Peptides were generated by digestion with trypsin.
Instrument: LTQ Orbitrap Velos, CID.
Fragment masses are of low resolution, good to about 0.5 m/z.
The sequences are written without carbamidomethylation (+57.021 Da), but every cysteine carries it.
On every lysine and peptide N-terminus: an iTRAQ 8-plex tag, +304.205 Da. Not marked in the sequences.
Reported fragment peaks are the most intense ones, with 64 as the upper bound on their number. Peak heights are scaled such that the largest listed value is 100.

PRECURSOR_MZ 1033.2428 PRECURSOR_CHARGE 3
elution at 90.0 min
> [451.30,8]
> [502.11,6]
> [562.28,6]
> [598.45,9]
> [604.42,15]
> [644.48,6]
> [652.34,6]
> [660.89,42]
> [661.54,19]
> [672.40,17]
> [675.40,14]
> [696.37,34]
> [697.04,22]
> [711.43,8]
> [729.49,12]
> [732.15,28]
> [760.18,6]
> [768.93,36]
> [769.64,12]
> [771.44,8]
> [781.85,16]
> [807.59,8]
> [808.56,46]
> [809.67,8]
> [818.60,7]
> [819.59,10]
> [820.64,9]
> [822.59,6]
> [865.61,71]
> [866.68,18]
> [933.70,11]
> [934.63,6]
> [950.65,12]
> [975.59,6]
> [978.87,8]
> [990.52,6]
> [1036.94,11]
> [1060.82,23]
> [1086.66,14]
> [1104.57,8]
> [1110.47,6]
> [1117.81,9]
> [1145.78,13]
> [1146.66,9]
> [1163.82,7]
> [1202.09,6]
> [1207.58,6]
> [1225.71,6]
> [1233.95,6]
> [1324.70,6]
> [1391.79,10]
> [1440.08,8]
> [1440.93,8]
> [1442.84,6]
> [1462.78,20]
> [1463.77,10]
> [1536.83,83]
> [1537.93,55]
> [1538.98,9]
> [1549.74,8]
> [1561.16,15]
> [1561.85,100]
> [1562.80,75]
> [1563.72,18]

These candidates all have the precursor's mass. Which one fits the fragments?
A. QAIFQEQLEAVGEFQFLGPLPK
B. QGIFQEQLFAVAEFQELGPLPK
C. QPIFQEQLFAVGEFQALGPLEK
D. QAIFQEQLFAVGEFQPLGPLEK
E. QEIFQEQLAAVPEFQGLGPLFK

Option E.

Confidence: 99%
What each peak is: [(451.30, "y1"), (598.45, "y2"), (711.43, "y3"), (808.56, "y4"), (865.61, "y5"), (1163.82, "y8"), (1536.83, "y11"), (768.93, "y11^2+"), (818.60, "y12^2+"), (562.28, "b2"), (675.40, "b3"), (822.59, "b4"), (950.65, "b5"), (1207.58, "b7"), (604.42, "b7^2+"), (660.89, "b8^2+"), (1391.79, "b9"), (696.37, "b9^2+"), (1462.78, "b10"), (732.15, "b10^2+"), (1561.85, "b11"), (781.85, "b11^2+"), (1060.82, "b16^2+"), (1145.78, "b18^2+ or y8-18"), (809.67, "y4 13C"), (866.68, "y5 13C"), (1463.77, "b10 13C"), (1537.93, "y11 13C"), (1562.80, "b11 13C")]